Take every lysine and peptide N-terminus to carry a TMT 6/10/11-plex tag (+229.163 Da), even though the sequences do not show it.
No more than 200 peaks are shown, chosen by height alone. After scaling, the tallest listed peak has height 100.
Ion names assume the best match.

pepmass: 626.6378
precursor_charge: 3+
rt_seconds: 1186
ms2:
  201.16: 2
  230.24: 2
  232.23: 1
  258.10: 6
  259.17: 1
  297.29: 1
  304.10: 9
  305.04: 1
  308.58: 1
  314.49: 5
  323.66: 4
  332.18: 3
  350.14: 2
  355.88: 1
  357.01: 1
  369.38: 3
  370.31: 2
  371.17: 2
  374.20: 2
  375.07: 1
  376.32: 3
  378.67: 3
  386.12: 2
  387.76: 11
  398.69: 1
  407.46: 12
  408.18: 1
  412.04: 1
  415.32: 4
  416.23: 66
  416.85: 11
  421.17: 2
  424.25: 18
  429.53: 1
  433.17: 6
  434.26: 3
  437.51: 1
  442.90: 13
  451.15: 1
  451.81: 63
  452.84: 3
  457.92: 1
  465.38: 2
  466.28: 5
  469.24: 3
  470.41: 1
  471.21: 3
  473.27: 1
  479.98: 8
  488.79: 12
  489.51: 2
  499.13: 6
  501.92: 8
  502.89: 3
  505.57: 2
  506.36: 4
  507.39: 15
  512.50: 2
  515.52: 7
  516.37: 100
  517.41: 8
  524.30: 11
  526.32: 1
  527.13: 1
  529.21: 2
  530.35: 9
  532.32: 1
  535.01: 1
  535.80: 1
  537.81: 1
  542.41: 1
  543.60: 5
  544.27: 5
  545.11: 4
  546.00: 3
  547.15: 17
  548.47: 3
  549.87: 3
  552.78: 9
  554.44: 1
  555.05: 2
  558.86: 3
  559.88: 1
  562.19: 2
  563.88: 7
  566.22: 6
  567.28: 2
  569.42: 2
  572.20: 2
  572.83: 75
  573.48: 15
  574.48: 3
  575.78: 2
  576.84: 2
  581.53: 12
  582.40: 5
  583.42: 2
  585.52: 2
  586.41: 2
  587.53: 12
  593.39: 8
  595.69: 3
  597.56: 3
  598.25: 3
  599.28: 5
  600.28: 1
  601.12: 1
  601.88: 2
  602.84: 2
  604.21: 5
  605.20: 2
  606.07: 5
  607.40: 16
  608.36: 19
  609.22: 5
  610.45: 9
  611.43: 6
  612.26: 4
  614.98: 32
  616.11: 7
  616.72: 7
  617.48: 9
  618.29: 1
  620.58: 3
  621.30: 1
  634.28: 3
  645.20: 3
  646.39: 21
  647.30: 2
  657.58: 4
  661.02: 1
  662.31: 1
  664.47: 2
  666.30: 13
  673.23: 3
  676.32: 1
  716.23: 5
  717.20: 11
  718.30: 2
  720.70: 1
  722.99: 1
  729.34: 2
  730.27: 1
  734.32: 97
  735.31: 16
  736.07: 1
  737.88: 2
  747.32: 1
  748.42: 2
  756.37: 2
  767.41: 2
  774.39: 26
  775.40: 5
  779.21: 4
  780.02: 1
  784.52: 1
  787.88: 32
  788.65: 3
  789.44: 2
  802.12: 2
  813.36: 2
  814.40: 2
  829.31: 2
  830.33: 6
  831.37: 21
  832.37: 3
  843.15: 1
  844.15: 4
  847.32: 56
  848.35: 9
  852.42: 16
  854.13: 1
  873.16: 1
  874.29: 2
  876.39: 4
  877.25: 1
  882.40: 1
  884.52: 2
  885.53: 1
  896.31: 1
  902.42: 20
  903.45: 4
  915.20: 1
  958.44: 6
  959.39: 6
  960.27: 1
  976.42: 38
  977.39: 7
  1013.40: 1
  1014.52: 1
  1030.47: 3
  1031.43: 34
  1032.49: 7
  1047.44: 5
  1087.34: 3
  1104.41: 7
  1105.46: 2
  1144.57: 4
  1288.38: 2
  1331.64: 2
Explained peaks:
y2 304.10
y7 717.20
y8 774.39
y8^2 387.76
y9 831.37
y9^2 416.23
y10 902.42
y10^2 451.81
y11 1031.43
y11^2 516.37
b6 847.32
b6^2 424.25
b7 976.42
b7^2 488.79
b8 1047.44
b8^2 524.30
b9 1104.41
b9^2 552.78
b10^2 581.53
b15^2 787.88
b16^2 852.42
y6-18 598.25
y6-17 599.28
y10-18^2 442.90
y11-18^2 507.39
b6-17 830.33
b7-18 958.44
b12-18^2 666.30
y6-17 isotope 600.28
y7 isotope 718.30
y8 isotope 775.40
y9 isotope 832.37
b6 isotope 848.35
y10 isotope 903.45
b7 isotope 977.39
y11 isotope 1032.49
b9 isotope 1105.46
Peptide matches:
#1 GGEM(ox)QVEAGGTSPAGER	0.99
Calculated mass: 1876.8788 Da
Precursor error: +6.8 ppm
Backbone bonds with an ion: 7 of 16
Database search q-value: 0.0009
Source protein: VPS10 domain-containing receptor SorCS3 (SORCS3, Q9UPU3)
Position in protein: 98-114
Taxon: Homo sapiens
Stretches of unproven order: G1-V6, T11-G15

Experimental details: Taxonomy: Homo sapiens. enzyme=trypsin. MS instrument: Orbitrap Fusion Lumos | fragmentation: CID. Fragment m/z values are accurate only to about 0.5.